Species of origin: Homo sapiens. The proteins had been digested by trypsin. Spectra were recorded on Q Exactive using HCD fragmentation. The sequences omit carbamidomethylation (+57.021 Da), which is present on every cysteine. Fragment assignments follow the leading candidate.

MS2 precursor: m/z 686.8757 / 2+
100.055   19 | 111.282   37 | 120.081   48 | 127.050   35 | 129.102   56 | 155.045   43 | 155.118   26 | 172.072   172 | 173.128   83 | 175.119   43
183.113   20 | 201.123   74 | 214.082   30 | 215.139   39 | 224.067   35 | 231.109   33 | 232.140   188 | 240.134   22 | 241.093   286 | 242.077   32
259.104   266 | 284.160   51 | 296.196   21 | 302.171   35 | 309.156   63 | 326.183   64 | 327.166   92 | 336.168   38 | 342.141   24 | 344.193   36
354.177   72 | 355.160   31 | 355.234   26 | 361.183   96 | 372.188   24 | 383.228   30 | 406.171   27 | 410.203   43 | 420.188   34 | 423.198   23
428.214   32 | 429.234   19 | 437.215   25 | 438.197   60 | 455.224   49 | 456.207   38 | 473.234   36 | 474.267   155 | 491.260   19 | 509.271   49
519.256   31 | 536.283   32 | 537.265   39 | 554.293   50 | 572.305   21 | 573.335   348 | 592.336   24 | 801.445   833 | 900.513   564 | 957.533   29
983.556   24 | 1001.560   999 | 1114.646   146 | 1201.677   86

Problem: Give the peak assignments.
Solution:
175.119 → y1+ +R
232.140 → y2+ +G
361.183 → y3+ +E
474.267 → y4+ +L
573.335 → y5+ +V
801.445 → y7+ +LD
900.513 → y8+ +V
1001.560 → y9+ +T
1114.646 → y10+ +L
1201.677 → y11+ +S
172.072 → b2+ +GN
259.104 → b3+ +S
372.188 → b4+ +L
473.234 → b5+ +T
572.305 → b6+ +V
336.168 → y6-NH3++
983.556 → y9-H2O+
592.336 → y11-H2O++
155.045 → b2-NH3+
241.093 → b3-H2O+
242.077 → b3-NH3+
354.177 → b4-H2O+
355.160 → b4-NH3+
455.224 → b5-H2O+
456.207 → b5-NH3+
554.293 → b6-H2O+
231.109 → a3+
344.193 → a4+
173.128 → internal-SL-CO
183.113 → internal-SL-H2O
201.123 → internal-SL
215.139 → internal-LT
284.160 → internal-SLT-H2O
302.171 → internal-SLT
429.234 → internal-TVLD

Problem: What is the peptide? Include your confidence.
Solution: GNSLTVLDVLEGR
Assignment confidence: confident
Lower-ranked matches: none in contention

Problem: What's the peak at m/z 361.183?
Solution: mz=361.183; ion=y3+; description=the last 3 residues (EGR), charge 1+

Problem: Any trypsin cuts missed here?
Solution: It has none.

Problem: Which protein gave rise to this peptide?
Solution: von Willebrand factor A domain-containing protein 8 (VWA8, A3KMH1), residues 1247 to 1259.